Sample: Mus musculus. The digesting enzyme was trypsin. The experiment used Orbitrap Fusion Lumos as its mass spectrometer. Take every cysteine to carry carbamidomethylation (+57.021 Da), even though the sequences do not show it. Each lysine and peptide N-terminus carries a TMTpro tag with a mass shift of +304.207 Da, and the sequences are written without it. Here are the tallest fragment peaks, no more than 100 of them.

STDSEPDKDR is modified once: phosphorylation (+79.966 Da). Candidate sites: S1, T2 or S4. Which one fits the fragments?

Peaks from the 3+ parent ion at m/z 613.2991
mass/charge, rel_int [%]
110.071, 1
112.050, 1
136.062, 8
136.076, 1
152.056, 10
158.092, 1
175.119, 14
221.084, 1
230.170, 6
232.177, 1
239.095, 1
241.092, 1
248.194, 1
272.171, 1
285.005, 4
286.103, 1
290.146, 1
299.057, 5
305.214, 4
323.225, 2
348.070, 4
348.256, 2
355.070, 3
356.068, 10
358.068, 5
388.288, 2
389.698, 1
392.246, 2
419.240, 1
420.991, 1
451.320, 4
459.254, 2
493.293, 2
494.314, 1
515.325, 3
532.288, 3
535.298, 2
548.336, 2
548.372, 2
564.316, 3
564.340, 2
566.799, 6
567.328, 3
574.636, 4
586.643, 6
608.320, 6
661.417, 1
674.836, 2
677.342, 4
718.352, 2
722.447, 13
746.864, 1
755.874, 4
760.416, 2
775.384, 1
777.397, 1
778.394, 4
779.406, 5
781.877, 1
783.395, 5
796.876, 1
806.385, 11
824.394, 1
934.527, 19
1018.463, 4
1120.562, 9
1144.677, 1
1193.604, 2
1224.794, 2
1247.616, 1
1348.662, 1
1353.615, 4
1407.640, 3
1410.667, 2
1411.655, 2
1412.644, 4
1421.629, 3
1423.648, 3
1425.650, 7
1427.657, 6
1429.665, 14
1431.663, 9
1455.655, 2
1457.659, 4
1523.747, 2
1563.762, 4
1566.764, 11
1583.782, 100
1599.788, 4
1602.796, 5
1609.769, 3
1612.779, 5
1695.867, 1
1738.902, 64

A modification at S4 accounts for b(2) at 493.293 and b(3) at 608.320, whereas one at T2 does not. For b(1) at 392.246, b(2) at 493.293 and b(3) at 608.320, S4 gives a match and placement on S1 gives none. The site is S4, and the peptide is written STDS[Phospho]EPDKDR.

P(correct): 99%
Assigned peaks: y(1) +R (175.119), y(2) +D (290.146), y(3) +K (722.447), y(4)^2 +D (419.240), y(5) +P (934.527), y(6)^2 +E (532.288), b(1) +S (392.246), b(2) +T (493.293), b(3) +D (608.320), y(1)-NH3 (158.092), y(5)-NH3^2 (459.254), y(7)-H3PO4^2 (566.799), y(8)-H3PO4 (1247.616), y(9)-H3PO4 (1348.662), y(9)-H3PO4^2 (674.836), b(4)-H3PO4 (677.342), b(5)-H3PO4 (806.385), b(7)-H3PO4 (1018.463), b(9)-H3PO4^2 (783.395), cleaved tag (305.214)